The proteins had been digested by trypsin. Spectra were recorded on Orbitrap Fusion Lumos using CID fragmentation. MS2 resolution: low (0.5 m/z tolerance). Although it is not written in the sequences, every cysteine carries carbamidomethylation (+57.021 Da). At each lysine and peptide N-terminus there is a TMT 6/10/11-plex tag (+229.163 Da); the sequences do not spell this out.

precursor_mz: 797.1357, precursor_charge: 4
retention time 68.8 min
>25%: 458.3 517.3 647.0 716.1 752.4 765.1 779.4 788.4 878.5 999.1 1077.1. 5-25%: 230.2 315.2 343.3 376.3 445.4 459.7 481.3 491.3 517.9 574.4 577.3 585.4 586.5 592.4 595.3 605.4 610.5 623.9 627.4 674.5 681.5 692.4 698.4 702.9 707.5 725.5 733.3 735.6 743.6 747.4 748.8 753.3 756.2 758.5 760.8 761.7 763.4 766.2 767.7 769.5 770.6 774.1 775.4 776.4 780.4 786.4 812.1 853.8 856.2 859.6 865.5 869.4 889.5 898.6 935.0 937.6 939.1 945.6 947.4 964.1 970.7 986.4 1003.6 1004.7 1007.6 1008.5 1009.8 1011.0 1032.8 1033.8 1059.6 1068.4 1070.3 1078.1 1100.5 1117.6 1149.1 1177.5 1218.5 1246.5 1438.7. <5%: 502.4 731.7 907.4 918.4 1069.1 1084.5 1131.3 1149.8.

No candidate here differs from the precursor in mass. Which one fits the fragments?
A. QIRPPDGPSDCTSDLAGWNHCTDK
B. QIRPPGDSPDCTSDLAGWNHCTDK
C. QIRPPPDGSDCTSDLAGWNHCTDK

(C)

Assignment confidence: secure
Peak annotations:
ion	m/z
y1	376.3
y5^2+	445.4
y2	491.3
b7^2+	517.3
y3-18	574.4
y3	592.4
b3-17	610.5
y8^2+	623.9
b3	627.4
b10^2+	647.0
b4-17	707.5
y10^2+	716.1
y4	752.4
y4 isotope	753.3
b13-18^2+ or b20^3+	812.1
b21^3+	865.5
b14-18^2+	869.4
b14^2+	878.5
y5	889.5
b15^2+	935.0
b23^3+ or y23-18^3+	937.6
y14^2+	947.4
b16^2+	970.7
b17^2+	999.1
y6	1003.6
y17^2+	1077.1
b19^2+	1149.1
y8	1246.5